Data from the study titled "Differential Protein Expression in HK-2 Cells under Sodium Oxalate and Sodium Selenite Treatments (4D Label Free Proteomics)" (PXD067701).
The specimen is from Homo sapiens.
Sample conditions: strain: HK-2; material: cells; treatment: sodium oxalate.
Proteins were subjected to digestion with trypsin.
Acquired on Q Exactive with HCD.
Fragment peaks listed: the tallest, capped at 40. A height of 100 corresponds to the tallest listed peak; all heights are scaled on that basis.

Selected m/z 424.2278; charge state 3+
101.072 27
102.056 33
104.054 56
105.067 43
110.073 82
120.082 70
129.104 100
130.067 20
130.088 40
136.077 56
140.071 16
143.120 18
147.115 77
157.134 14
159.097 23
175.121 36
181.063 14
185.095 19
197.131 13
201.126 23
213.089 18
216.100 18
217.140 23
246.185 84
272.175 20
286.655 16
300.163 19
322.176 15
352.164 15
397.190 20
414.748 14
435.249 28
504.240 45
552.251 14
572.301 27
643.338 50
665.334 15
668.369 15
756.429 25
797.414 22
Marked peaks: y1 +R = 175.121, y2 +P = 272.175, y4 +HY = 572.301, y4++ = 286.655, y5 +A = 643.338, y5++ = 322.176, y6 +I = 756.429, b2 +SQ = 216.100, imm Q = 101.072, imm H = 110.073, imm Y = 136.077
Candidate: SQDALIAHYPR, very strong
Monoisotopic mass: 1269.6466 Da
Backbone bonds with an ion: 6 of 10
Protein match: Splicing factor 3B subunit 1 (SF3B1, O75533)
Location: 1276-1286
Taxon: Homo sapiens
Precursor neutral mass: 1269.662 Da